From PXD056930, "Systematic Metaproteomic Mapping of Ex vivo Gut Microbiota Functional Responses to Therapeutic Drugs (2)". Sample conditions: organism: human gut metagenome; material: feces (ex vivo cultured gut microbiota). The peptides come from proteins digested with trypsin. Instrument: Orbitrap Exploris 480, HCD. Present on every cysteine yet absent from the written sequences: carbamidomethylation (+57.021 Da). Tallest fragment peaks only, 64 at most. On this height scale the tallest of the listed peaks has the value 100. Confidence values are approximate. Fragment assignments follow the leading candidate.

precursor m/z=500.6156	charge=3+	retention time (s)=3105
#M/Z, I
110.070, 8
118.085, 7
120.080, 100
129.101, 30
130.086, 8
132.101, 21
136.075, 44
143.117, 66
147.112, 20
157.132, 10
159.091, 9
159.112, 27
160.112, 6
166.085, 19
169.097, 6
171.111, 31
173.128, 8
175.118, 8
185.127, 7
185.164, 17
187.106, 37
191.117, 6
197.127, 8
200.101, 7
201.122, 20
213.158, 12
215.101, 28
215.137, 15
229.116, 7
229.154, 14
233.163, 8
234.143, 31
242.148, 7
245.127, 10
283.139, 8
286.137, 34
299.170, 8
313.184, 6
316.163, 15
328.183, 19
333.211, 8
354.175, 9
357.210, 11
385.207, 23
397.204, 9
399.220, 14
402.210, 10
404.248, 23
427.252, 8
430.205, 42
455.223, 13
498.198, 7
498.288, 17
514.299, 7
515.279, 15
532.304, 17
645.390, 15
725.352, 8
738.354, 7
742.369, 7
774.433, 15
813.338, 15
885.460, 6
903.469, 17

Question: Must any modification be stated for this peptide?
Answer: No, none to report.

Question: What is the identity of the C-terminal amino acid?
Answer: K, that is, lysine.

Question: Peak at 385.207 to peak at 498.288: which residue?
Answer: The match is leucine or isoleucine (L/I): gap 113.081, residue mass 113.084.

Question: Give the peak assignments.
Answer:
y1-H2O+: 129.101
y1-NH3+: 130.086
a2+: 143.117
y1+: 147.112
b2+: 171.111
y2+: 234.143
b3+: 286.137
int QAV: 299.170
int LQA: 313.184
int DVL: 328.183
y3+: 333.211
a4+: 357.210
b4+: 385.207
y4+: 404.248
int VDVL: 427.252
b5+: 498.288
y5-H2O+: 514.299
y5-NH3+: 515.279
y5+: 532.304
y6+: 645.390
y7+: 774.433
y8-H2O+: 885.460
y8+: 903.469

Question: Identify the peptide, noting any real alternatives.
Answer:
1) AVDVLVEELQAVSK (0.99)

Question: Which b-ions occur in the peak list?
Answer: b2, b3, b4 and b5.

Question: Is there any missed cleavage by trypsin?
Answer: No.

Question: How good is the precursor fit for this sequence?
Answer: m/z (calc) = 500.6154; error = +0.5 ppm.

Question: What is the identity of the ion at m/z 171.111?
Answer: Ion: b2+. m/z: 171.111. Corresponds to the first 2 residues (AV), charge 1+.